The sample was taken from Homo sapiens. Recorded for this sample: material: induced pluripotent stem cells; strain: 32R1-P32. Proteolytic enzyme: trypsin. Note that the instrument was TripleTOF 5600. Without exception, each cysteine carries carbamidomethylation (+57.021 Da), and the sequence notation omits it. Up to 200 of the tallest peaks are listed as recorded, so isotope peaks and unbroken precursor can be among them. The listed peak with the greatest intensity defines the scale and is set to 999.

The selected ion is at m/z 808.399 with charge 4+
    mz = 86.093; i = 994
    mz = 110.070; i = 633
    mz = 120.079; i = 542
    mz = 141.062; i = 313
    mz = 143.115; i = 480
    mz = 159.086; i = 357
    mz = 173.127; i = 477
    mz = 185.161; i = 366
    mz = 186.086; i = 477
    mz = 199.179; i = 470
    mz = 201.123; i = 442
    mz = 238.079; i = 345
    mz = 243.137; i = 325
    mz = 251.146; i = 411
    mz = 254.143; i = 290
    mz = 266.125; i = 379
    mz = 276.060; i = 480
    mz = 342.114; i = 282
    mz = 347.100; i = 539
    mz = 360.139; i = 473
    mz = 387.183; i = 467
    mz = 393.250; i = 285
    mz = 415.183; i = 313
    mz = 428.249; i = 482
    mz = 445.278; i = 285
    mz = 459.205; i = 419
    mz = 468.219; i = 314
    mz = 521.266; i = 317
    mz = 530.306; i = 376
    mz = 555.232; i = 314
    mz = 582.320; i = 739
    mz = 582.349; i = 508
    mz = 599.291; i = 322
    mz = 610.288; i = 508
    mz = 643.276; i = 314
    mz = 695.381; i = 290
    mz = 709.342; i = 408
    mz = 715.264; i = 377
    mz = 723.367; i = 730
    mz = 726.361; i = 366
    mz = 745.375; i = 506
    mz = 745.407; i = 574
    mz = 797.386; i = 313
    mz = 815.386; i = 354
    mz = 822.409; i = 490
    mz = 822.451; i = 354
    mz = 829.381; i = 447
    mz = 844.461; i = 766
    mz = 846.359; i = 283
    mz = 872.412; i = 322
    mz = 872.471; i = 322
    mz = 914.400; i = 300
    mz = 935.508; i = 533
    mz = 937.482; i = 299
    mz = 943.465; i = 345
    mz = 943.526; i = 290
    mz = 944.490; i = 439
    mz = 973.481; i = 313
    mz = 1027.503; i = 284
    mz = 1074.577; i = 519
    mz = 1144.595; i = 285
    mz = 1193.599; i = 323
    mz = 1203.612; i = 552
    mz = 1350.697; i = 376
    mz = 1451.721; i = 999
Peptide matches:
1) ANCDASLIVTEELHLITFETEVYHQGLK (0.90)
PTMs: only the fixed ones | Share of listed intensity explained: 34% | Cleavages seen: 10 of 27 | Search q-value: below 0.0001 | Neutral mass: 3229.567 Da
Ion assignments:
- immonium L/I, 86.09
- immonium H, 110.07
- immonium F, 120.08
- b_2+, 186.09
- internal TEE, 360.14
- y_4-NH3+, 428.25
- y_4+, 445.28
- y_5+, 582.35
- b_7-NH3+, 715.26
- y_12++, 726.36
- y_6+, 745.41
- y_7+, 844.46
- b_10-H2O+, 1027.50
- y_9+, 1074.58
- y_20++, 1193.60
- y_10+, 1203.61
- y_11+, 1350.70
- y_12+, 1451.72